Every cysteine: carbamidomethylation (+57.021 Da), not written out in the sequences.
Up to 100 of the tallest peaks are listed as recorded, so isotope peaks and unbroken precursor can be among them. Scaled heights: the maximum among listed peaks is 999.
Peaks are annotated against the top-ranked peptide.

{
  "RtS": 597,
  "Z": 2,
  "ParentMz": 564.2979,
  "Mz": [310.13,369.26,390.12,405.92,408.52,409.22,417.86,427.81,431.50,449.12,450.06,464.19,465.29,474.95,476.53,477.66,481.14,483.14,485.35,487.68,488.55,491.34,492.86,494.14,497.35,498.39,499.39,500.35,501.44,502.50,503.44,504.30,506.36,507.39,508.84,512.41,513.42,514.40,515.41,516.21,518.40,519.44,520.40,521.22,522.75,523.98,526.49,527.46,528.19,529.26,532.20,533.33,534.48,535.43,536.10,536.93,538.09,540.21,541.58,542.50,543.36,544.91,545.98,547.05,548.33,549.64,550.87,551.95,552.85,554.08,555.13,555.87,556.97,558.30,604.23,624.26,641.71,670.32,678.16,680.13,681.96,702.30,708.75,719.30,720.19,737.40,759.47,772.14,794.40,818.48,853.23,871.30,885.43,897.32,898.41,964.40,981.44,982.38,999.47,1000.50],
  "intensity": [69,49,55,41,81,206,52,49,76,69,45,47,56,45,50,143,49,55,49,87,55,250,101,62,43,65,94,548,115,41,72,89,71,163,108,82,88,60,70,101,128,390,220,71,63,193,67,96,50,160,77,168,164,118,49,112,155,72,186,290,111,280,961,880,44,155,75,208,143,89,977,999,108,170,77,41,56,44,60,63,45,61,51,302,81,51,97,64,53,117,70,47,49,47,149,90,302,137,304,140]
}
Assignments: 310.13 -> y(2), 409.22 -> y(3), 491.34 -> b(8) 2+ or y(8)-H2O 2+, 500.35 -> y(8) 2+, 555.13 -> p-H2O 2+, 604.23 -> b(5), 702.30 -> b(6)-NH3, 719.30 -> b(6), 720.19 -> b(6) M+1, 794.40 -> y(6)-NH3, 818.48 -> b(7), 898.41 -> y(7), 964.40 -> b(8)-NH3, 981.44 -> b(8), 982.38 -> b(8) M+1, 999.47 -> y(8), 1000.50 -> y(8) M+1
Assignment: KTSMRDVYK
Estimated confidence: 99%
Modifications: none | Chemical formula: C48H82N14O15S | Precursor error: +0.7 ppm | Measured neutral mass: 1126.581 Da | Order not shown by the fragments: S3-R5

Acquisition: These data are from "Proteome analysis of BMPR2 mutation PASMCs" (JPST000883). In terms of species, the sample is from Mus musculus. Sample conditions: material: pulmonary artery smooth muscle cells; genotype: BMPR2 mutant, PERK conditional knockout; treatment: hypoxia. Digestion was done with trypsin. Acquired on Orbitrap Fusion ETD. Low-resolution MS/MS; allow 0.5 m/z on fragment masses.